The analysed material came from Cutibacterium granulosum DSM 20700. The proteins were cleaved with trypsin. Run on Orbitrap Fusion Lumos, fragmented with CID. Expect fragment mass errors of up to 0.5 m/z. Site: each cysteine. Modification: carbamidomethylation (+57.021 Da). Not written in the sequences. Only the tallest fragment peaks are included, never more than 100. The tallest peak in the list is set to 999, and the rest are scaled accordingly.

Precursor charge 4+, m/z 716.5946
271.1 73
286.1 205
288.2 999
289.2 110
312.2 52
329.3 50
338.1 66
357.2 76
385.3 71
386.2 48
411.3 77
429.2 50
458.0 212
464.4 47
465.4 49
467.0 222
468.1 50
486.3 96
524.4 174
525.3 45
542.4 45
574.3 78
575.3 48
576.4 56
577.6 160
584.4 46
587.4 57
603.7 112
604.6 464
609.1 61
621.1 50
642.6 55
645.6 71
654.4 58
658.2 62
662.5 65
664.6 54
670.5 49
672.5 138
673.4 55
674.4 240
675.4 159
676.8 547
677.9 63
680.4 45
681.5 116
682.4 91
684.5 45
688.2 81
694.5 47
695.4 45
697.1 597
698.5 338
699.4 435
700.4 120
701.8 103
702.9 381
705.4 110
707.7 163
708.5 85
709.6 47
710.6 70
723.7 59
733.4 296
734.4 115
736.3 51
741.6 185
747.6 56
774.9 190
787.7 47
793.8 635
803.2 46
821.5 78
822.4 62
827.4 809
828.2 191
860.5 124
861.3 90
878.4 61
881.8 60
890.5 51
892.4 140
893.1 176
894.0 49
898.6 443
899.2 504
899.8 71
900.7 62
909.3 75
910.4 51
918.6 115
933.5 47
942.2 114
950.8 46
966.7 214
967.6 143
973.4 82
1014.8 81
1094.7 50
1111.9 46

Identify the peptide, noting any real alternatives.
GIDVTGVSHVVNHECPDDEKTYVHR
Confidence: very high, 99%

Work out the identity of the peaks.
y21+++ (827.4), b15-H2O++ or y20+++ (793.8), y23+++ (898.6), y7++ (467.0), b18++ (966.7), b3 (286.1), y12++ (774.9), y18+++ (741.6), y8++ (524.4), b5 (486.3), y4 (574.3), y3 (411.3), b4 (385.3), y2 (312.2)

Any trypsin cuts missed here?
Number missed: 1, directly after K20.

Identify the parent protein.
RNA helicase (H641_02252, U1FE28), residues 284 to 308.

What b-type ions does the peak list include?
b3, b4, b5 and b18.